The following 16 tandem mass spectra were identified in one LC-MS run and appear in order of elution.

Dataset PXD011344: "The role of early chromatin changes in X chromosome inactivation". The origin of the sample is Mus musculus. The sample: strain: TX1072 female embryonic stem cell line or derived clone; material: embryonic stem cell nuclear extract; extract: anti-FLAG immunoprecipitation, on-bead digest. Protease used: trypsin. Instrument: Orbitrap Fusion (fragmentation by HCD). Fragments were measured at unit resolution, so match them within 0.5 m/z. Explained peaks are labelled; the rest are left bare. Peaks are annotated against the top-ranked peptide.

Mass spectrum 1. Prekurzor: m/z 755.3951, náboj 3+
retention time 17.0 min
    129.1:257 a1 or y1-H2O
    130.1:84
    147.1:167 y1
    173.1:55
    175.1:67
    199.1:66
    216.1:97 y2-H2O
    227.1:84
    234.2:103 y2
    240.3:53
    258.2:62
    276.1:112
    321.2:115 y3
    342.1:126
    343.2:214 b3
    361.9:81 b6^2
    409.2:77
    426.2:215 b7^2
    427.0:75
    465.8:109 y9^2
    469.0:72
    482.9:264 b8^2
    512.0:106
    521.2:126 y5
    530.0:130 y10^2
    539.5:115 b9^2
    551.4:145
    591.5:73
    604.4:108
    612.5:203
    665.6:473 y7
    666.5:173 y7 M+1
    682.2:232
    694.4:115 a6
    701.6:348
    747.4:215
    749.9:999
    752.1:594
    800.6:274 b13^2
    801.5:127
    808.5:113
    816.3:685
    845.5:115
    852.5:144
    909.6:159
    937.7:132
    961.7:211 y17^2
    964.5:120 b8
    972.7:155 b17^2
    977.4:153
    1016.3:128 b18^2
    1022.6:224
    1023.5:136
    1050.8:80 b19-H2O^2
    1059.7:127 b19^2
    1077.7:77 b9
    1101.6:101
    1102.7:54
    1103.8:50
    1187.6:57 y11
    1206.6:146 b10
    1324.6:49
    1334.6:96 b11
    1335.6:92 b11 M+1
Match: RADHLEELLEQHKGSSLSSK (confident, 99%)

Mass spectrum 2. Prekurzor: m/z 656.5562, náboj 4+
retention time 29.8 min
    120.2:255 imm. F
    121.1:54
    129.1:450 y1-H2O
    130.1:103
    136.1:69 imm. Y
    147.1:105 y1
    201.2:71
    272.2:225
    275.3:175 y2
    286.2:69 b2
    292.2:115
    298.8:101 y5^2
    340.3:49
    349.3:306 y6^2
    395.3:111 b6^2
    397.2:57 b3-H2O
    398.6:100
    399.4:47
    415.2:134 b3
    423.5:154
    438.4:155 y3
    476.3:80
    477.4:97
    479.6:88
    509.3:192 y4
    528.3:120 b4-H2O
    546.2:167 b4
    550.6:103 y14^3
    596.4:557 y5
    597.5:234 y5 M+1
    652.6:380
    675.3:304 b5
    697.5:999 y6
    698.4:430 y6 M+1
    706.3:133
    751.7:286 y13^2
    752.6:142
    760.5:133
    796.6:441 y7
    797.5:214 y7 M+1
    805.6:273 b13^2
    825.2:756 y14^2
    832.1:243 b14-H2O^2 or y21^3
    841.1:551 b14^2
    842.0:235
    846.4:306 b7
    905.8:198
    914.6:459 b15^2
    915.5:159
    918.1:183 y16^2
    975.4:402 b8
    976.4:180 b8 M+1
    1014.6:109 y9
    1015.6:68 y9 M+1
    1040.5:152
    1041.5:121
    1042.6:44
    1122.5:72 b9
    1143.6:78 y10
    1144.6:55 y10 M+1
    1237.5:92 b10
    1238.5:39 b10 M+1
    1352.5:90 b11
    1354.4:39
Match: EREMENGEFDDKEAFVTSAYKK (confident, 99%)

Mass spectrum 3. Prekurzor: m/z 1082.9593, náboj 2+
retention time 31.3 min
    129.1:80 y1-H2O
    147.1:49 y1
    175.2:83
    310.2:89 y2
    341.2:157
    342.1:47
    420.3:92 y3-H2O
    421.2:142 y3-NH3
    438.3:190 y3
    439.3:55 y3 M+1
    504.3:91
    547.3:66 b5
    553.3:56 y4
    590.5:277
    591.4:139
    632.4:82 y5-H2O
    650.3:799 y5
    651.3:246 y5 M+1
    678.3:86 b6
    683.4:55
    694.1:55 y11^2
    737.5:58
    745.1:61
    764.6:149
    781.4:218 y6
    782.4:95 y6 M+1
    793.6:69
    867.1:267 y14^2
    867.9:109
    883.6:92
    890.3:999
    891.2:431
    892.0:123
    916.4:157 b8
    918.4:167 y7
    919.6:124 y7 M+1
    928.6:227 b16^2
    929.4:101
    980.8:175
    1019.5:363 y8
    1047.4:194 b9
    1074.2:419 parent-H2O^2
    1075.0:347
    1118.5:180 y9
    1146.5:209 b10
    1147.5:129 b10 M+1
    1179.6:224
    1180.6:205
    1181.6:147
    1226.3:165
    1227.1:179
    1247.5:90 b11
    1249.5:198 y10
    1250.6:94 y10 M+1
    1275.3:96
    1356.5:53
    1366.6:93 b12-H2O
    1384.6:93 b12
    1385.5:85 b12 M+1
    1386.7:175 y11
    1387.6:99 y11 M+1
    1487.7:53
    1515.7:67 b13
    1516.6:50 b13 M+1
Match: TSEDNMTHMVTHMPDQYK (confident, 99%)

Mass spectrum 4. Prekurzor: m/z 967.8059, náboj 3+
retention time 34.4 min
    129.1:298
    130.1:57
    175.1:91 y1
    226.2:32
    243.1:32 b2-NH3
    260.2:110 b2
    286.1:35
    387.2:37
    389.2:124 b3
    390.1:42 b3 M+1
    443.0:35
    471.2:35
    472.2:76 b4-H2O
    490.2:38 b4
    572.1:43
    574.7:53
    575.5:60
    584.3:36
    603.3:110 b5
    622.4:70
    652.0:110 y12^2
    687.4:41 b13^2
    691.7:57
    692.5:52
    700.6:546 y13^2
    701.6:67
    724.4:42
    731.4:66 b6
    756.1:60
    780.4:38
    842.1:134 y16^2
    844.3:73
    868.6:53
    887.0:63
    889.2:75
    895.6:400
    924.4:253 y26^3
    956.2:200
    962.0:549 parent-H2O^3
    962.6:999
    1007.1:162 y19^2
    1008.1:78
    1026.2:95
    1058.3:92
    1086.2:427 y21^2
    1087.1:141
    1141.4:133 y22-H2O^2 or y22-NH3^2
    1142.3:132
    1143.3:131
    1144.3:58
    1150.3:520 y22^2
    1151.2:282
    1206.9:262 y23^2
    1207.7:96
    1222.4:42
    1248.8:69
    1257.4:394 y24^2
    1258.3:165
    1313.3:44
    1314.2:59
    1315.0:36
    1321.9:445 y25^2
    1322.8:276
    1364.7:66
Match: MKETIQGTGSWGPEPPGPGTTYSNPRR (fairly confident, 90%)

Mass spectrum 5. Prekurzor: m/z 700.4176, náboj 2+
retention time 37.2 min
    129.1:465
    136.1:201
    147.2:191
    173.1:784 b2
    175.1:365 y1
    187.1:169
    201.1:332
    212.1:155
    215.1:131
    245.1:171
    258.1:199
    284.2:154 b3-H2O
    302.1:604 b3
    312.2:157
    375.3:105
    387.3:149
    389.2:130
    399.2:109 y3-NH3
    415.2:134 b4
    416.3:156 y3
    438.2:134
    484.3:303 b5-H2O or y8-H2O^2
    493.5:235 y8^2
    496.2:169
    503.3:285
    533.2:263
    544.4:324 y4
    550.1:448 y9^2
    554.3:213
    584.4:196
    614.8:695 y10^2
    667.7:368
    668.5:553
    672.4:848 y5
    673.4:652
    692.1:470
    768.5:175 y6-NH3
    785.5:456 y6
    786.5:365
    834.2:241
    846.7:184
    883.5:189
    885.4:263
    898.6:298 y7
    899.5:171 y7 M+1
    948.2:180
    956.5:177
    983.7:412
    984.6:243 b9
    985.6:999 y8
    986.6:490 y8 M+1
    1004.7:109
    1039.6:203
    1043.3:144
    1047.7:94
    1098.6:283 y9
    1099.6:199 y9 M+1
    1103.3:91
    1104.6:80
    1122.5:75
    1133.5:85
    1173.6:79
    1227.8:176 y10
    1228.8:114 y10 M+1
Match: TAEISLLKQQLR (confident, 99%)

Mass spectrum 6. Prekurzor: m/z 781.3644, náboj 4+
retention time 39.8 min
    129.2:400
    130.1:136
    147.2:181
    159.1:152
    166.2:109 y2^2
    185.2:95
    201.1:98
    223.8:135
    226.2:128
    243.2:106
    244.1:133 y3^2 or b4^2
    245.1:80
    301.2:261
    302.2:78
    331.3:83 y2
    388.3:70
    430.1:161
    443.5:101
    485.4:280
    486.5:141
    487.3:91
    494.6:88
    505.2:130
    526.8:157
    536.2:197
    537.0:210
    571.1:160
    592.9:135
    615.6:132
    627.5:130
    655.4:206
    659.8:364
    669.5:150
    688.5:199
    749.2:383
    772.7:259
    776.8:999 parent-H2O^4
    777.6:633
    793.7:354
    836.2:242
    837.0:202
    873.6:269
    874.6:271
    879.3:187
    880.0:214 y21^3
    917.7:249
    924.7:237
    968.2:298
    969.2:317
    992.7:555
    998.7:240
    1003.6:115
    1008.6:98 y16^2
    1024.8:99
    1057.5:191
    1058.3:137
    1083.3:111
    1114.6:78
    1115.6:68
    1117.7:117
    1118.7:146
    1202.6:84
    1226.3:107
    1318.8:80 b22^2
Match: KEVEETDEM[+15.9949]DQVELVDFDPNQERRR (fairly confident, 90%)

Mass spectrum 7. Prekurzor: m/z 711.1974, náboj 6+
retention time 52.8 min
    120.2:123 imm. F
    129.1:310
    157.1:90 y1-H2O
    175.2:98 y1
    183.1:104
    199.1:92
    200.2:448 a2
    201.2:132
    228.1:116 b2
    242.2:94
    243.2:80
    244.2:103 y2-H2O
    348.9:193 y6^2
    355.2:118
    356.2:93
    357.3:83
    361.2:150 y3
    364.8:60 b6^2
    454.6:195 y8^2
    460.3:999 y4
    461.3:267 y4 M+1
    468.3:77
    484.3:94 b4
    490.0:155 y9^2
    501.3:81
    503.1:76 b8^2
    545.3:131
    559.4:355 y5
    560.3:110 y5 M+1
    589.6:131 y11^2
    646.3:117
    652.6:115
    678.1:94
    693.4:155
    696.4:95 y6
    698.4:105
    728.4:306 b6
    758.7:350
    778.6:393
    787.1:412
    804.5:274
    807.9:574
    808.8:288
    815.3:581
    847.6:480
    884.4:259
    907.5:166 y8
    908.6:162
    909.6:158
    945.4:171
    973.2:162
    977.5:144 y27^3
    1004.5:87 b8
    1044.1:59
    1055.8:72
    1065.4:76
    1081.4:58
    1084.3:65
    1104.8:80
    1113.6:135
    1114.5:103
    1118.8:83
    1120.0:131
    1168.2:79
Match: NLKQEDFELLCPDGTRKPVKDFASCHLAQAPNHVVVSR (fairly confident, 90%)

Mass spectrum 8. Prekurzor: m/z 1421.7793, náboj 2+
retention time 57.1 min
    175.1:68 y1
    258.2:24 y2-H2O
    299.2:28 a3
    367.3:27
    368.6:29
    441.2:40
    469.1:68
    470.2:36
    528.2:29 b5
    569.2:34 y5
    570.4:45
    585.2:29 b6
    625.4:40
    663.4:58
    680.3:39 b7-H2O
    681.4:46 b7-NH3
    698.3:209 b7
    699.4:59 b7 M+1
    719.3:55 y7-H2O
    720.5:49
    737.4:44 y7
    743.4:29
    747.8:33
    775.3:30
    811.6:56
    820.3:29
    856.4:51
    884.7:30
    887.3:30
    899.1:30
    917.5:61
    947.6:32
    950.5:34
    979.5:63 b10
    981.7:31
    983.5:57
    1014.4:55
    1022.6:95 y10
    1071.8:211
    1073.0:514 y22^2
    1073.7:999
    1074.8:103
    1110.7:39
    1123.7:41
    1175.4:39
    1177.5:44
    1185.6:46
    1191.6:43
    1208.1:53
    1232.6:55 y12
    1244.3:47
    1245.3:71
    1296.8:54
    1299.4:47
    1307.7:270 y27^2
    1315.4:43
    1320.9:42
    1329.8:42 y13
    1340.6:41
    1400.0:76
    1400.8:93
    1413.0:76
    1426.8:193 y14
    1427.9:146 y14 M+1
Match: TKPSNGLPPSPTPAAPPPLPSTPAPPVTR (fairly confident, 90%)

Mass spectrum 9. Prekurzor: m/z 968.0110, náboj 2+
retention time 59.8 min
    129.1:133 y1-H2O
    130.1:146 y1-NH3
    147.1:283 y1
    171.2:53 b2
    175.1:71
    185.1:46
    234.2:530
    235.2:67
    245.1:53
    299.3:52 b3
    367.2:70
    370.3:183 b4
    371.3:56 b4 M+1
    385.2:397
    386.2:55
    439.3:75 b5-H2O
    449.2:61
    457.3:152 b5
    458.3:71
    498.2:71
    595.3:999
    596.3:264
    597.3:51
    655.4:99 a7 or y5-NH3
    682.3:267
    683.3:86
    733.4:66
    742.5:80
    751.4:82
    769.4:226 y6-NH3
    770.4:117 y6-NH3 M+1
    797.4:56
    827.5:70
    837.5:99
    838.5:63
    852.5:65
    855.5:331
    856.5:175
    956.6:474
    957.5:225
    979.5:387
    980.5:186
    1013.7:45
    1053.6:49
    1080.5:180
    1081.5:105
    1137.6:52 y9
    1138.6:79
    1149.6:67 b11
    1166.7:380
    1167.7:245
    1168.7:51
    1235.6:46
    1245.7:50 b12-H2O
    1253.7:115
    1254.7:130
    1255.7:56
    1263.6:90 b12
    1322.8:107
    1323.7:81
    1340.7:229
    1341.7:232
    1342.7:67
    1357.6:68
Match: VAKASILDFCTNQHLFK (fairly confident, 90%)

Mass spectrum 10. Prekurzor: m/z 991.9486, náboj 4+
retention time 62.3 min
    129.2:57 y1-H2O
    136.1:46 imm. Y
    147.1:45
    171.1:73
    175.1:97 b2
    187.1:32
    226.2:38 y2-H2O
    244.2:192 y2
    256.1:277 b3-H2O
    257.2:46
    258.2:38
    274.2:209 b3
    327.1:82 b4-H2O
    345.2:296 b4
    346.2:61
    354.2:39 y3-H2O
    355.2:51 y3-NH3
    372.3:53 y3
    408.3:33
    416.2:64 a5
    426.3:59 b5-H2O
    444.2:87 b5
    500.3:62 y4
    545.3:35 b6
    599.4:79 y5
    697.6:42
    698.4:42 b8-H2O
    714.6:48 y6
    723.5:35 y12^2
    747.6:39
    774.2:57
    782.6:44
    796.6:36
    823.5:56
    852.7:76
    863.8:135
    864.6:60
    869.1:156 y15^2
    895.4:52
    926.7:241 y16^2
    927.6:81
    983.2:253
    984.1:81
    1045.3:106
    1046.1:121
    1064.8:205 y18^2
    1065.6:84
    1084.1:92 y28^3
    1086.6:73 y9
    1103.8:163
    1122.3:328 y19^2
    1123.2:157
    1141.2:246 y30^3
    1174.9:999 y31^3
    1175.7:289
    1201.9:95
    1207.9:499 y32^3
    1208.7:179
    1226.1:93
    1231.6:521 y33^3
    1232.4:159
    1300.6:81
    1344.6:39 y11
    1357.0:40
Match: SSVAVTNGGVEHDLDQIDYIDSCTTEEEENDVKQPK (confident, 99%)

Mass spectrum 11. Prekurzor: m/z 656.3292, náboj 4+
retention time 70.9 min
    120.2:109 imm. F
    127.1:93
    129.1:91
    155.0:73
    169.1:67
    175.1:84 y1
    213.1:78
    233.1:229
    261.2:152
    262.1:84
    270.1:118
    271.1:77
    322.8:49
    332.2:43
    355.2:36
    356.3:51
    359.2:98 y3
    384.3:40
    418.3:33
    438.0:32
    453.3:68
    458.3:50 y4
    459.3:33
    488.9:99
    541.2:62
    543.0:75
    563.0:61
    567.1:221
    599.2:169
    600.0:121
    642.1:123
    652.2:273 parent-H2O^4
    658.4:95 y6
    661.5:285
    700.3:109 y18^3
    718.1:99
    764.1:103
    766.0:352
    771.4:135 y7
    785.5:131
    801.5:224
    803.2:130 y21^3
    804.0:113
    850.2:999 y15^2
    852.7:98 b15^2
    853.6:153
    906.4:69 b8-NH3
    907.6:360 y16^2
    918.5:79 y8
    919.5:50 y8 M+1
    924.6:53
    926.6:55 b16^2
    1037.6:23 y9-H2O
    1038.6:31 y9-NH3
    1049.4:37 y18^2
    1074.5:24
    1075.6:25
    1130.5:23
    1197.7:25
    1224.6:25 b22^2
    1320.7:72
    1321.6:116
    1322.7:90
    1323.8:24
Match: QSLPVHFNIQQDCGHFLAEVPSR (confident, 99%)

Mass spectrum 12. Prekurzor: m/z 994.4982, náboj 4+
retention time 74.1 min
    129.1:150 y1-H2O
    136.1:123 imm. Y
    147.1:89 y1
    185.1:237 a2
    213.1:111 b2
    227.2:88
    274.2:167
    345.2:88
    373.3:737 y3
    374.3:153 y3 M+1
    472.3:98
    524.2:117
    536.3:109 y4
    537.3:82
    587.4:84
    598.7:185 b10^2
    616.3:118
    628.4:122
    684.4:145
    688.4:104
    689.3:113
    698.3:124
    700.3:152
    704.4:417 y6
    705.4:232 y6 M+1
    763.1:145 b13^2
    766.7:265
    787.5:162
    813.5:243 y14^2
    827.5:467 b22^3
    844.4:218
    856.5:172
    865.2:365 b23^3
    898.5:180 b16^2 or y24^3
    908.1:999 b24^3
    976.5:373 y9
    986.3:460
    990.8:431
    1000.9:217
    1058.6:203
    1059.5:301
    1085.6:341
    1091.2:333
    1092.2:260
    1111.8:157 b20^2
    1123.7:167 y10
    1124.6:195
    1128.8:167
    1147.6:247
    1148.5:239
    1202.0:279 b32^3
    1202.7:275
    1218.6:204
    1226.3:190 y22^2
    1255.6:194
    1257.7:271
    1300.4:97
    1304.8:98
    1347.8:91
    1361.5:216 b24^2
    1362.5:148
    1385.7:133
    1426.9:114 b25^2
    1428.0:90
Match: LVQQLRAEKESLESALMGTHQELEMFGSQPAYPEK (fairly confident, 90%)

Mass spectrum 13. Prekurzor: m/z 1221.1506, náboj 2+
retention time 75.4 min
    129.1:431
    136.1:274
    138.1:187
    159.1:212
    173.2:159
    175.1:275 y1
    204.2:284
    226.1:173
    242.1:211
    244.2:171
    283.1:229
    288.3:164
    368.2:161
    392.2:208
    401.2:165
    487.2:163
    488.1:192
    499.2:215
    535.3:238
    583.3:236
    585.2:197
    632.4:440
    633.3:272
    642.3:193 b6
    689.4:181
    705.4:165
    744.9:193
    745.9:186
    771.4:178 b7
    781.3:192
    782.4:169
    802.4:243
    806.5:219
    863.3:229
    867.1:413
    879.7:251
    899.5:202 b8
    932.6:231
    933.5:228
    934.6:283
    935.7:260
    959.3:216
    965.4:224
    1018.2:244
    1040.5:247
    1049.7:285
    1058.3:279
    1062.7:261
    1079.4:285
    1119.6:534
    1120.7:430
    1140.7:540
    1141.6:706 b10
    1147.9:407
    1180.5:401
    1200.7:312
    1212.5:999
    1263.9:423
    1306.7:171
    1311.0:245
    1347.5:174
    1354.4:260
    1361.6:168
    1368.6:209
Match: KEAELAEKNQALQELISELER (fairly confident, 90%)

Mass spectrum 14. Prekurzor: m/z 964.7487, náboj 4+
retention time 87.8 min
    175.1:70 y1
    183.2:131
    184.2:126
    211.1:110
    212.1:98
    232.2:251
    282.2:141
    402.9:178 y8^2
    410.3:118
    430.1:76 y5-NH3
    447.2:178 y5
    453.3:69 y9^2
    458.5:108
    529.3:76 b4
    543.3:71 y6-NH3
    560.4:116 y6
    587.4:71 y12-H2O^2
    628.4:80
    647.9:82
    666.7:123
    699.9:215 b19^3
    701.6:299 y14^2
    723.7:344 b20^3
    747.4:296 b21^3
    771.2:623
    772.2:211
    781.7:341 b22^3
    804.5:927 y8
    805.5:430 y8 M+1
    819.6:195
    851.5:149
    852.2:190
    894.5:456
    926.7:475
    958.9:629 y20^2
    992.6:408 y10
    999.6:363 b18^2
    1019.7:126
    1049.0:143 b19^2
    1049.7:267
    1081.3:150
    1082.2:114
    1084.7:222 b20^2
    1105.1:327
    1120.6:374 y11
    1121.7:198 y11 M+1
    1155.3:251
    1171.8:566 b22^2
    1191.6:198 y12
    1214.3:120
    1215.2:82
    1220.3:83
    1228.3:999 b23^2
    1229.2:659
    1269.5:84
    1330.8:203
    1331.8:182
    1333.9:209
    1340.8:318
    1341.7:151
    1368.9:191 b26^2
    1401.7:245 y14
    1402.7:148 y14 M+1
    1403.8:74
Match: KREDQKETVQGAVQDVEGVAACLPLAQSTPFLGAGSR (fairly confident, 90%)

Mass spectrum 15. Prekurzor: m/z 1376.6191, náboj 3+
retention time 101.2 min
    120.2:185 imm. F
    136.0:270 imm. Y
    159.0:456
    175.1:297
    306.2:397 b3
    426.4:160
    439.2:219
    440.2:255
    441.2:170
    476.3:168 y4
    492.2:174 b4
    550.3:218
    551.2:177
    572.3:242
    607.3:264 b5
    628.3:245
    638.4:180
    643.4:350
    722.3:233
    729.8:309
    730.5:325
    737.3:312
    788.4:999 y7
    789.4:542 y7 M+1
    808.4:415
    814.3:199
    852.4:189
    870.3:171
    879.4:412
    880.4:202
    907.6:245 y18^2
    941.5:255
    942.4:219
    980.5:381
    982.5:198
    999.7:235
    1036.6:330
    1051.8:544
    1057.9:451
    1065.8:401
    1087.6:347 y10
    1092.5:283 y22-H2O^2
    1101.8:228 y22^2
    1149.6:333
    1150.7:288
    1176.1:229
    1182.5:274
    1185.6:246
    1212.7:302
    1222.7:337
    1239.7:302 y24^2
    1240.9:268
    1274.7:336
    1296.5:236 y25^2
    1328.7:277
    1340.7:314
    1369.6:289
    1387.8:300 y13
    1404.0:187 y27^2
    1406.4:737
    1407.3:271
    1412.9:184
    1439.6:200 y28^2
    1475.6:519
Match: TGFWDCCSTSYAQSLEFDGSEGNAIANSVGEIPSKLSEK (fairly confident, 90%)

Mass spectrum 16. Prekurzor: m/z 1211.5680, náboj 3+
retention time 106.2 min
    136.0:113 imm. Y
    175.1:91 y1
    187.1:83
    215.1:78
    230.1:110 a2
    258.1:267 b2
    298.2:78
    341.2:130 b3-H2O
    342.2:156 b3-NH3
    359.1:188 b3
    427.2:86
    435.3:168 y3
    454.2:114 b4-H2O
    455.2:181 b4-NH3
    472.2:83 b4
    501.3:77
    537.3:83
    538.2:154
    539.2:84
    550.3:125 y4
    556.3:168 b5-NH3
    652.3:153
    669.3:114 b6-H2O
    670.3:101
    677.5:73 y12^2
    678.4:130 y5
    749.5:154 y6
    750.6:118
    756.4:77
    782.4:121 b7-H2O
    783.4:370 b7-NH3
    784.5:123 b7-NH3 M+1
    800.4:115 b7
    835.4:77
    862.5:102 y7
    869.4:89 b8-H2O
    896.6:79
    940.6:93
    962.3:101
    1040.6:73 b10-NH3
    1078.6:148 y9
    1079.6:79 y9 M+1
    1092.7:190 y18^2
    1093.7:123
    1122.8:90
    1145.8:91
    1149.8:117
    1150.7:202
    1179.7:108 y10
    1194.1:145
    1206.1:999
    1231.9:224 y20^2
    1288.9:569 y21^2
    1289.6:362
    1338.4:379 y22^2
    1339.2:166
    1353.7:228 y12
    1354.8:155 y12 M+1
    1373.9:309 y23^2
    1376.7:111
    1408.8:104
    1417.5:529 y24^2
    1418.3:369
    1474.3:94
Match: QETLTNISAVNYDFDEEYFSSTSELAKDFIR (confident, 99%)